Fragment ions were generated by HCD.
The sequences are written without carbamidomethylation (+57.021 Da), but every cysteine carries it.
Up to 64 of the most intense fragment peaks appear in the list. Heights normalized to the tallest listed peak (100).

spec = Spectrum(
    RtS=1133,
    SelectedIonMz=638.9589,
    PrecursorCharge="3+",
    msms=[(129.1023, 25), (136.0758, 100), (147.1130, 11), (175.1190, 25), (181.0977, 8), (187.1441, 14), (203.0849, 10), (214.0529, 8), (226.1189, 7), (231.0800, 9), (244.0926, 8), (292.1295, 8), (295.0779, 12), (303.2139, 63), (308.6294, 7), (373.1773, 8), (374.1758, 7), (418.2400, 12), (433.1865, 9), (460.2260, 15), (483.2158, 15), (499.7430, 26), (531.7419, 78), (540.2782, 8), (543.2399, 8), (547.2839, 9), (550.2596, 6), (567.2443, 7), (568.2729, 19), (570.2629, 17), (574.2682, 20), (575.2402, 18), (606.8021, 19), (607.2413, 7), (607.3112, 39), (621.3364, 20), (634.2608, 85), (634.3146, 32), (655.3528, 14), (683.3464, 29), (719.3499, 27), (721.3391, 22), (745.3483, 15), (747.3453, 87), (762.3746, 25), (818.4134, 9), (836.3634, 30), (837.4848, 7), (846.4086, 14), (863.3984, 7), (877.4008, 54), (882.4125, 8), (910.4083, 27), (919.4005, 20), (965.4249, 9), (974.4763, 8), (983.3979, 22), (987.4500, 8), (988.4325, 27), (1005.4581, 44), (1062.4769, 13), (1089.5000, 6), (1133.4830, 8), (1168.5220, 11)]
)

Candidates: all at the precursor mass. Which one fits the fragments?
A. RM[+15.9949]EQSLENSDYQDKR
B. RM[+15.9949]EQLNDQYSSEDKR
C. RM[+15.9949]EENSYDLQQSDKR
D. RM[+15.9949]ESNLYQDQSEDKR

Option D. b and y ion matches: 4 for A, 7 for B, 4 for C and 14 for D.

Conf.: very strong
Assignments: 136.0758 is imm. Y | 175.1190 is y1 | 244.0926 is QD internal | 292.1295 is YQ internal | 303.2139 is y2 | 308.6294 is b5-H2O++ | 373.1773 is y6-NH3++ | 374.1758 is b6++ | 418.2400 is y3 | 433.1865 is b3 | 547.2839 is y4 | 570.2629 is b5-CH4SO | 634.2608 is b5 | 634.3146 is y5 | 683.3464 is b6-CH4SO | 719.3499 is a6 | 745.3483 is y6-NH3 | 747.3453 is b6 | 762.3746 is y6 | 846.4086 is b7-CH4SO | 877.4008 is y7 | 882.4125 is a7 | 910.4083 is b7 | 987.4500 is y8-H2O | 988.4325 is y8-NH3 | 1005.4581 is y8 | 1089.5000 is b9-CH4SO | 1168.5220 is y9